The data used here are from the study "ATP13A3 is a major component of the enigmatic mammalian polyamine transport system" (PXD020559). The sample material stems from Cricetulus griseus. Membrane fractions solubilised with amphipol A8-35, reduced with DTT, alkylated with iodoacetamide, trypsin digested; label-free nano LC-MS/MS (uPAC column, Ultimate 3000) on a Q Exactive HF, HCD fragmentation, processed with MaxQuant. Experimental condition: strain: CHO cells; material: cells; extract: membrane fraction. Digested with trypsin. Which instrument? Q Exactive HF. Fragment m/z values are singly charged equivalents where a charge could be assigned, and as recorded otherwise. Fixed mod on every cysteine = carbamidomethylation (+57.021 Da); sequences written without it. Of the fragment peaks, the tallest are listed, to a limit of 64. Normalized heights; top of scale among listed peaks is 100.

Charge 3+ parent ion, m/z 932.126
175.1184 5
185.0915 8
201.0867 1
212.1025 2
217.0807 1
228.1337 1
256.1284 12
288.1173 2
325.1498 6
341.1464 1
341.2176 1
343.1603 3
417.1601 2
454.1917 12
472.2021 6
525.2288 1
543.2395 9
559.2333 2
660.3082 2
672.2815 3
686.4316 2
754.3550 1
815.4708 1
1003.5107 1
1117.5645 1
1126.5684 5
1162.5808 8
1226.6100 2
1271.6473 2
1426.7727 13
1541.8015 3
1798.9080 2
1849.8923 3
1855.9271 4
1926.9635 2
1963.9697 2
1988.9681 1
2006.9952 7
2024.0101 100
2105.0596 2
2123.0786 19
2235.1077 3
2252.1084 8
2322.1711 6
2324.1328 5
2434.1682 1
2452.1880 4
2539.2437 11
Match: (+42.01)-AAASEAEVPAGGAEDRPSAAEELAAQKR (99%)
Modified residues: acetylation on the N-terminus | Elemental formula: C115H188N36O45 | Theoretical neutral mass: 2793.3529 Da | Share of listed intensity explained: 88% | Bond coverage: 15 of 27 | Protein: Pre-mRNA-splicing factor SYF2 (Syf2, A0A8C2QLY6) | Taxon: Cricetulus griseus | Residues whose order the peaks leave open: A1-A2, G12-E14, R16-E21, L23-K27
Ions assigned:
175.1184 y1
185.0915 b2
201.0867 EA internal
217.0807 SE internal
228.1337 a3
256.1284 b3
288.1173 ASE internal
325.1498 b4-H2O
343.1603 b4
417.1601 SEAE internal
454.1917 b5-H2O
472.2021 b5
525.2288 b6-H2O
543.2395 b6
672.2815 b7
686.4316 y6
815.4708 y7
1003.5107 y20-H2O 2+
1117.5645 y22-H2O 2+
1126.5684 y22 2+
1226.6100 y24 2+
1426.7727 y13
1541.8015 y14
1798.9080 y17
1855.9271 y18
1926.9635 y19
2006.9952 y20-NH3
2024.0101 y20
2105.0596 y21-H2O
2123.0786 y21
2235.1077 y22-NH3
2252.1084 y22
2452.1880 y24
2539.2437 y25